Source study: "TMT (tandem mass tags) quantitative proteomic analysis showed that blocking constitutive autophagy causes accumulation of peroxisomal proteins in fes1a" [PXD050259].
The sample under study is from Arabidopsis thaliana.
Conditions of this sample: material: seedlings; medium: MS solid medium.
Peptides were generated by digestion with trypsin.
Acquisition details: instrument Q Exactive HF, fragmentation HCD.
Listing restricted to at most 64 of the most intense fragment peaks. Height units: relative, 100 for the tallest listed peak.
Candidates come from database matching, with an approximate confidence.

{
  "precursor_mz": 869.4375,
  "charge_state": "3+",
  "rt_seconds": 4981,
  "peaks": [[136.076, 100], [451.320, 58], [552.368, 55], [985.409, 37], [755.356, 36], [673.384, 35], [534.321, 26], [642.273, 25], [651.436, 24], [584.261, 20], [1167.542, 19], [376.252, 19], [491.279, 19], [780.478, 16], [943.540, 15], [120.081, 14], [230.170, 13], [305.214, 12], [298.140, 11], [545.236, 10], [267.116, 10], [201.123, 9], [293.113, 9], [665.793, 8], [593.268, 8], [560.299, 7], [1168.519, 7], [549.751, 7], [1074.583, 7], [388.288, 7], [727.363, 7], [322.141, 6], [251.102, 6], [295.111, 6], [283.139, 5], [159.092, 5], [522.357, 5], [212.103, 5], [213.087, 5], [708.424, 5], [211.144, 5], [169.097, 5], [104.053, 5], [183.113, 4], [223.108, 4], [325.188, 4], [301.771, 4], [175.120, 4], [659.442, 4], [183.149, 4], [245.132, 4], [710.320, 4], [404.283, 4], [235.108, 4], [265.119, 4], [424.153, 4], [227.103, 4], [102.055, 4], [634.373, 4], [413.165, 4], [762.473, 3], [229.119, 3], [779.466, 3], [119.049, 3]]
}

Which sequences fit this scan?
(+304.21)-ADC(+47.98)LDDLSYAIMYEVTK(+304.21) (0.90)

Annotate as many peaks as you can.
imm E (102.055); imm M (104.053); imm Y (136.076); internal LS-H2O (183.113); internal LS (201.123); internal SY-CO (223.108); internal LD (229.119); internal YA (235.108); internal IM (245.132); internal SY (251.102); internal YE-CO (265.119); internal MY-CO (267.116); internal YE (293.113); internal MY (295.111); whole tag (305.214); internal SYA (322.141); b1 (376.252); internal MYE (424.153); y1 (451.320); b2 (491.279); y2 (552.368); b3 (642.273); y3 (651.436); a4 (727.363); b4 (755.356); y4-H2O (762.473); y4 (780.478); y5 (943.540); b6 (985.409); y6 (1074.583)

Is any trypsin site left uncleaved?
The peptide contains none.